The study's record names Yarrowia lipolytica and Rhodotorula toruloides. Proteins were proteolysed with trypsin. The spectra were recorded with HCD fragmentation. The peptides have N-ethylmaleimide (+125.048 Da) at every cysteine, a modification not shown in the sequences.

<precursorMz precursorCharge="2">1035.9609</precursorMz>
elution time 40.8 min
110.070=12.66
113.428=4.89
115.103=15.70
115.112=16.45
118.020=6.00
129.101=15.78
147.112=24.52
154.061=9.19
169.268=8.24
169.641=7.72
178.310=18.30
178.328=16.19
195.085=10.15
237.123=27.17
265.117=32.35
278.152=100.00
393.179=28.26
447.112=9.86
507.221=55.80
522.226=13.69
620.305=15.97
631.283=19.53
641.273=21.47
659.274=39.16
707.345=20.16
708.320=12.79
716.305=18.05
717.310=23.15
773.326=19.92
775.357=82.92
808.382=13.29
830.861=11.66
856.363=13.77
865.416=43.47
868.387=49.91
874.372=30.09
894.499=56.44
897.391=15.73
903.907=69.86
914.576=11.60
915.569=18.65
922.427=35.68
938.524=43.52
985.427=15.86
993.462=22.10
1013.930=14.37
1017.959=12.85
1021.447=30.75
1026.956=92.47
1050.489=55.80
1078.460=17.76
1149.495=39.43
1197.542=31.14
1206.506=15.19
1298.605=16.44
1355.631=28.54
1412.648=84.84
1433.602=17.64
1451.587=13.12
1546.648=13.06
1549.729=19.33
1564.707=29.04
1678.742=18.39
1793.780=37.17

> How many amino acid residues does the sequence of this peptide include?
Residues: 21.

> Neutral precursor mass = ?
Neutral mass = 2 × (m/z − 1.00728) = 2069.907 Da.

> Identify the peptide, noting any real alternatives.
TYAGEHGGTFGAGGTSINDMK (confidence 99%)

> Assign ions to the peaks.
mz,ion
147.11,y1 +K
278.15,y2 +M
507.22,y4 +ND
620.31,y5 +I
707.35,y6 +S
808.38,y7 +T
865.42,y8 +G
922.43,y9 +G
993.46,y10 +A
1050.49,y11 +G
1197.54,y12 +F
1298.61,y13 +T
1355.63,y14 +G
1412.65,y15 +G
1549.73,y16 +H
775.36,y16++
868.39,y18++ +GE
903.91,y19++ +A
985.43,y20++ +Y
265.12,b2 +TY
393.18,b4 +AG
522.23,b5 +E
659.27,b6 +H
716.31,b7 +G
773.33,b8 +G
874.37,b9 +T
1021.45,b10 +F
1078.46,b11 +G
1149.50,b12 +A
1206.51,b13 +G
1564.71,b17
1678.74,b18 +N
1793.78,b19 +D
897.39,b19++
129.10,y1-H2O
641.27,b6-H2O
856.36,b9-H2O
1433.60,b16-H2O
717.31,b16-H2O++
830.86,b18-H2O++
237.12,a2
631.28,a6
1026.96,precursor-H2O++
110.07,imm(H)